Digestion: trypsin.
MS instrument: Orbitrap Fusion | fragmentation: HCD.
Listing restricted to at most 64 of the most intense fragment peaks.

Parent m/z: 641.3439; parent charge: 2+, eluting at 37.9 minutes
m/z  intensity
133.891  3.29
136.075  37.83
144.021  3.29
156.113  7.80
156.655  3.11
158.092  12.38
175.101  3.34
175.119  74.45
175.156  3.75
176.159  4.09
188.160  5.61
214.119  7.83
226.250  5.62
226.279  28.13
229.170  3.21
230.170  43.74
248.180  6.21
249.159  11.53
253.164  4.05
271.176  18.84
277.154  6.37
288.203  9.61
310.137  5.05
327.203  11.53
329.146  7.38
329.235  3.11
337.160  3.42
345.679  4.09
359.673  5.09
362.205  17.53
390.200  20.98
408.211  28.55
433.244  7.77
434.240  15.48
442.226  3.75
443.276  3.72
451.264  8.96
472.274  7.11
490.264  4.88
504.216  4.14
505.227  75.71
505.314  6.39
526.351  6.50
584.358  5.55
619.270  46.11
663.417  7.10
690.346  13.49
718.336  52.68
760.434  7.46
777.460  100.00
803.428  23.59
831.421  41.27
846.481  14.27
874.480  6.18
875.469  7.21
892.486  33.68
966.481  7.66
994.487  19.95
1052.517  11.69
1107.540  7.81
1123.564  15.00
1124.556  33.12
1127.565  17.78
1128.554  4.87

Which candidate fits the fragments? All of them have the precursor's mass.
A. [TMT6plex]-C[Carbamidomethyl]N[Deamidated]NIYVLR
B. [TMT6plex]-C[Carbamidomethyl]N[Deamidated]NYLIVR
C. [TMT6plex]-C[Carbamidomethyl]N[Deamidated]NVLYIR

Choice C, [TMT6plex]-C[Carbamidomethyl]N[Deamidated]NVLYIR. Ion types: b and y; matched: 9 for A, 7 for B and 12 for C.

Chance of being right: 99%
Labelled peaks:
| m/z | ion |
|---|---|
| 136.075 | Y immonium |
| 158.092 | y1-NH3 |
| 175.119 | y1 |
| 214.119 | NV internal |
| 230.170 | whole tag |
| 249.159 | LY-CO internal |
| 271.176 | y2-NH3 |
| 277.154 | LY internal |
| 288.203 | y2 |
| 327.203 | NVL internal |
| 329.146 | N[Deamidated]NV internal |
| 362.205 | a1 |
| 390.200 | b1 |
| 434.240 | y3-NH3 |
| 442.226 | N[Deamidated]NVL internal |
| 451.264 | y3 |
| 490.264 | NVLY internal |
| 505.227 | b2 |
| 619.270 | b3 |
| 663.417 | y5 |
| 690.346 | a4 |
| 718.336 | b4 |
| 760.434 | y6-NH3 |
| 777.460 | y6 |
| 803.428 | a5 |
| 831.421 | b5 |
| 892.486 | y7 |
| 994.487 | b6 |